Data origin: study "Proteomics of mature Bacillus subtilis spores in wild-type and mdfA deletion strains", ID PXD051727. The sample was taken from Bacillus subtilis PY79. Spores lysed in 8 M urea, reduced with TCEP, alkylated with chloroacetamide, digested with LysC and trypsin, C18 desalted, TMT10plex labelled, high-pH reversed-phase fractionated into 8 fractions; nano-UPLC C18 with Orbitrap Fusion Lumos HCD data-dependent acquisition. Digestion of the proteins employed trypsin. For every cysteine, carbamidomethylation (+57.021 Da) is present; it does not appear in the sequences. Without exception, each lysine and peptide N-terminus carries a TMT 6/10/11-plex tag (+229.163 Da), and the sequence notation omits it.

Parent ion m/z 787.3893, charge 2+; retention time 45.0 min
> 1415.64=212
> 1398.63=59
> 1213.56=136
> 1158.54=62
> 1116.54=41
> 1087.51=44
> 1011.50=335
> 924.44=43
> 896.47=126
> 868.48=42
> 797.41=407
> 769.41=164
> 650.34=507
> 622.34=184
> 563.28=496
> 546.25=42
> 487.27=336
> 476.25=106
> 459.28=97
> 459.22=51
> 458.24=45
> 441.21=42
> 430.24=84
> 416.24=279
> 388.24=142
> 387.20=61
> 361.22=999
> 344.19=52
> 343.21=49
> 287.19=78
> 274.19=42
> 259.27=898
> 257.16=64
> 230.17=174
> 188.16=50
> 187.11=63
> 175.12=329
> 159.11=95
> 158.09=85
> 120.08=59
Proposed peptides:
  GEAYFVDSN[Deamidated]SVR: 0.99
Modified residues: deamidation on N9
Elemental formula: C66[13C]4H105N16[15N]O24
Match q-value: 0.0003
Protein's organism: Bacillus subtilis
Measured neutral mass: 1572.764 Da
Peaks accounted for:
> 1415.64=212 ?
> 1398.63=59 ?
> 1213.56=136 b(9)
> 1158.54=62 y(10)
> 1116.54=41 ?
> 1087.51=44 y(9)
> 1011.50=335 b(7)
> 924.44=43 y(8)
> 896.47=126 b(6)
> 868.48=42 a(6)
> 797.41=407 b(5)
> 769.41=164 a(5)
> 650.34=507 b(4)
> 622.34=184 a(4)
> 563.28=496 y(5)
> 546.25=42 y(5)-NH3
> 487.27=336 b(3)
> 476.25=106 y(4)
> 459.28=97 a(3)
> 459.22=51 y(4)-NH3
> 458.24=45 y(4)-H2O
> 441.21=42 ?
> 430.24=84 ?
> 416.24=279 b(2)
> 388.24=142 a(2)
> 387.20=61 ?
> 361.22=999 y(3)
> 344.19=52 y(3)-NH3
> 343.21=49 y(3)-H2O
> 287.19=78 b(1)
> 274.19=42 y(2)
> 259.27=898 ?
> 257.16=64 y(2)-NH3
> 230.17=174 whole tag
> 188.16=50 ?
> 187.11=63 int SV
> 175.12=329 y(1)
> 159.11=95 int SV-CO
> 158.09=85 y(1)-NH3
> 120.08=59 immonium F